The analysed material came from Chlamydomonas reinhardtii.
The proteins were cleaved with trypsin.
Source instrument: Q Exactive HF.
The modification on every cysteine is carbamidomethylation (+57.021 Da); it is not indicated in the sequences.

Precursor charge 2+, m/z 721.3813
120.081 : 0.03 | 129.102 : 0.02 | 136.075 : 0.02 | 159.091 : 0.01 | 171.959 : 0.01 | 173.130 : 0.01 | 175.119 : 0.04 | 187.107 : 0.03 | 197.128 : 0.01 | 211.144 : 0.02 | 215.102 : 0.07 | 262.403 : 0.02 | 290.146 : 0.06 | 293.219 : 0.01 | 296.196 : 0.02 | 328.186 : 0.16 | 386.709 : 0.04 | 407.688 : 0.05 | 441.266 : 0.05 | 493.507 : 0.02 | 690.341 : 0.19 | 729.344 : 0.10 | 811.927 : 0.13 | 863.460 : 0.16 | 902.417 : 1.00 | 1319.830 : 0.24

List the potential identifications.
DVLLVPDATLDDR (confidence 99%)

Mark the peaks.
y1 175.119, y2 290.146, y6 690.341, y8 902.417, b2 215.102, b3 328.186, b4 441.266, a2 187.107, int VP 197.128

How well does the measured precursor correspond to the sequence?
With a calculated m/z of 721.3803, the error comes to +1.4 ppm.